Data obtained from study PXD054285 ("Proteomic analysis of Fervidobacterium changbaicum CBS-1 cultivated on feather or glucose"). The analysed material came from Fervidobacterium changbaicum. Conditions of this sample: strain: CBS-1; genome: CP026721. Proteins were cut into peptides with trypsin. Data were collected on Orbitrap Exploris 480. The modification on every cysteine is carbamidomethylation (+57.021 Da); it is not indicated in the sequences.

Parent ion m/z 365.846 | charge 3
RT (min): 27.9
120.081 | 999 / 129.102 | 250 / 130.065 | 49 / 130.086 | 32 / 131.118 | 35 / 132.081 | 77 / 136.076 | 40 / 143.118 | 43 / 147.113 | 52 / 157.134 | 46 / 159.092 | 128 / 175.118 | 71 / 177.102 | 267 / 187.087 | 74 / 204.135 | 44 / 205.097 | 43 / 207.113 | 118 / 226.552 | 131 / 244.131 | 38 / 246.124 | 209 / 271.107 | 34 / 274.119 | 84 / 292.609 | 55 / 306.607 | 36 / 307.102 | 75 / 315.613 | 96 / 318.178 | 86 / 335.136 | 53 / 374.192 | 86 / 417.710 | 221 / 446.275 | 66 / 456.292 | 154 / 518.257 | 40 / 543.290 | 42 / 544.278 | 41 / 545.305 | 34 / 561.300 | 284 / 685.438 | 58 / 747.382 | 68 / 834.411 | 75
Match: GGFSWDKNGK
Posterior probability: 99%
Modified residues: none; Elemental formula: C49H70N14O15; Calculated mass: 1094.5145 Da; Share of listed intensity explained: 70%; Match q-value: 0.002; Protein match: Peptide ABC transporter substrate-binding protein (CBS1_06675, A0ABX5QSF3); Measured neutral mass: 1094.516 Da; Residues the ladder does not order: G1-F3
Fragment annotation: {"120.081": "immonium F", "561.300": "y5", "177.102": "internal GF-CO", "129.102": "y1-H2O", "417.710": "y7^2+", "246.124": "internal SW-CO", "159.092": "immonium W", "318.178": "y3", "374.192": "y6^2+", "274.119": "internal SW", "834.411": "y7", "747.382": "y6", "446.275": "y4", "147.113": "y1", "204.135": "y2", "205.097": "internal GF", "543.290": "y5-H2O", "544.278": "y5-NH3", "244.131": "internal DK", "130.086": "y1-NH3"}